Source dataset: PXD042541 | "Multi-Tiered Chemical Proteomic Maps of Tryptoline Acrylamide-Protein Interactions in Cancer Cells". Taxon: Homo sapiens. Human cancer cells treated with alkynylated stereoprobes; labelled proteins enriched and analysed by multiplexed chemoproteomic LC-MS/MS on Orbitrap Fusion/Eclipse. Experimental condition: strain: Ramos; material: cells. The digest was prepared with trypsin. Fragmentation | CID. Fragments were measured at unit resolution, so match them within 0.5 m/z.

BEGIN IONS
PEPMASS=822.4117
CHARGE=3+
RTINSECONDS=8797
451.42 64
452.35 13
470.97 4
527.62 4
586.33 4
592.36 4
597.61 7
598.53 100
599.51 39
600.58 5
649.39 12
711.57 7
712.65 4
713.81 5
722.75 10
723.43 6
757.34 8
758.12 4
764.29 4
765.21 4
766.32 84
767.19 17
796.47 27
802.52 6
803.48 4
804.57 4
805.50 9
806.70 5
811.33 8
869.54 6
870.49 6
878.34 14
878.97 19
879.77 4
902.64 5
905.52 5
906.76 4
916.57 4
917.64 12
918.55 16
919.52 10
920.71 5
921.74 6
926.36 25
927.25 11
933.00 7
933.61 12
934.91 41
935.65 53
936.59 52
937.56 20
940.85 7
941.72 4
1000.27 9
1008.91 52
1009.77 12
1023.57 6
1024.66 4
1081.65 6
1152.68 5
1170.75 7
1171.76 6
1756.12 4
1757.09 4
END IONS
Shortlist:
1) VDTDGNGYISFNELNDLFK[+304.2071] [60%]
2) none of these [40%]
Observed mass: 2464.213 Da
Fragment assignments:
y1: 451.42
y2: 598.53
y3: 711.57
y5²⁺: 470.97
y6²⁺: 527.62
y9²⁺: 722.75
y10²⁺: 766.32
b9: 935.65
b16²⁺: 878.34
b17²⁺: 934.91
b8-NH3: 805.50
b9-H2O: 917.64
b9-NH3: 918.55
b11-NH3: 1152.68
b15-H2O²⁺: 811.33
y1+i: 452.35
y2+i: 599.51
y3+i: 712.65
b8-NH3+i: 806.70
b9-NH3+i: 919.52